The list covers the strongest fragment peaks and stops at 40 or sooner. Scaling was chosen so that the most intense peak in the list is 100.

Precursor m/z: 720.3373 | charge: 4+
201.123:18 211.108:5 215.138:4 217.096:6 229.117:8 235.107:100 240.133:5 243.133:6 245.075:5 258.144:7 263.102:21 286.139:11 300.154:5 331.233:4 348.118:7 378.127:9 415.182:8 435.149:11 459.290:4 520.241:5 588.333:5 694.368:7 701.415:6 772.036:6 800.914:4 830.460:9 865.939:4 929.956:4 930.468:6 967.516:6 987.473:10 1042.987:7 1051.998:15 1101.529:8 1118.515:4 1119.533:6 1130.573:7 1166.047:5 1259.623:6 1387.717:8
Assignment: DFDGIEVEDEENVKEYHEIEQAIK
Match confidence: very strong
Modifications: none | Elemental formula: C125H188N30O48 | Share of listed intensity explained: 89% | Species: Saccharomyces cerevisiae
Peak assignments:
201.123 18 internal-EV-CO
211.108 5 internal-EV-H2O
215.138 4 internal-IE-CO
217.096 6 ?
229.117 8 internal-EV
235.107 100 a2
240.133 5 internal-KE-H2O
243.133 6 internal-IE
245.075 5 internal-ED
258.144 7 internal-KE
263.102 21 b2
286.139 11 internal-DGI
300.154 5 internal-GIE
331.233 4 y3
348.118 7 ?
378.127 9 b3
415.182 8 internal-DGIE
435.149 11 b4
459.290 4 y4
520.241 5 ?
588.333 5 y5
694.368 7 y11²⁺
701.415 6 y6
772.036 6 ?
800.914 4 y13²⁺
830.460 9 y7
865.939 4 ?
929.956 4 y15²⁺
930.468 6 ?
967.516 6 y8
987.473 10 y16²⁺
1042.987 7 y17-H2O²⁺
1051.998 15 y17²⁺
1101.529 8 y18²⁺
1118.515 4 ?
1119.533 6 ?
1130.573 7 y9
1166.047 5 y19²⁺
1259.623 6 y10
1387.717 8 y11

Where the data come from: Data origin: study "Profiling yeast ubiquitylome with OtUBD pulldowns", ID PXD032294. Organism of origin: Saccharomyces cerevisiae. Recorded for this sample: material: whole cell lysate, affinity pulldown eluate; medium: YPD; time: mid-exponential phase. The digestion used trypsin. Measurements were performed with Q Exactive as the instrument.